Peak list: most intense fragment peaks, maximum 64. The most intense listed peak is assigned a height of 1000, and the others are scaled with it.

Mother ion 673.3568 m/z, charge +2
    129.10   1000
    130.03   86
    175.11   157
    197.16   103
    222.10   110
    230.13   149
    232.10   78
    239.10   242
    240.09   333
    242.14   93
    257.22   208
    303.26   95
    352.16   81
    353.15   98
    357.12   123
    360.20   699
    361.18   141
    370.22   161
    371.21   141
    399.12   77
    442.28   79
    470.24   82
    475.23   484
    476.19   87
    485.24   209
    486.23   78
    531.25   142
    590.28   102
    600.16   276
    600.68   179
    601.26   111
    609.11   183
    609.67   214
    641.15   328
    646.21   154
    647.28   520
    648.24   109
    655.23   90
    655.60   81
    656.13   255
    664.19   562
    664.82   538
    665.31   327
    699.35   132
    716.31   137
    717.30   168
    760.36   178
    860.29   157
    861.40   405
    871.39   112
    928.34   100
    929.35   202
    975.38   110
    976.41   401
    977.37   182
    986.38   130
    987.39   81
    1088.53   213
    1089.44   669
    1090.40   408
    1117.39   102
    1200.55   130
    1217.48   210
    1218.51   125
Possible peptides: {"KQLDTLGN(+0.98)DKGR": "99%"}
Modifications: deamidation on N8
Calculated monoisotopic mass: 1344.6997 Da
Precursor error: -0.5 ppm
Cleavages seen: 11 of 11
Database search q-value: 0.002
Protein: Keratin, type II cytoskeletal 4 (KRT4, P19013)
Position in protein: 197-208
Species: Homo sapiens
Measured neutral mass: 1344.699 Da
Order not shown by the fragments: none
Fragment assignments: 175.11 (y1), 232.10 (y2), 239.10 (b2-H2O), 240.09 (b2-NH3), 257.22 (b2), 352.16 (b3-H2O), 353.15 (b3-NH3), 360.20 (y3), 361.18 (y3 iso1), 370.22 (b3), 475.23 (y4), 476.19 (y4 iso1), 485.24 (b4), 486.23 (b4 iso1), 590.28 (y5), 647.28 (y6), 648.24 (y6 iso1), 664.19 (precursor-H2O++), 699.35 (b6), 760.36 (y7), 861.40 (y8), 871.39 (b8), 976.41 (y9), 977.37 (y9 iso1), 986.38 (b9), 987.39 (b9 iso1), 1089.44 (y10), 1090.40 (y10 iso1), 1200.55 (y11-NH3), 1217.48 (y11), 1218.51 (y11 iso1)

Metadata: organism=Homo sapiens. Proteolytic enzyme: trypsin. Fragment m/z values are accurate only to about 0.5.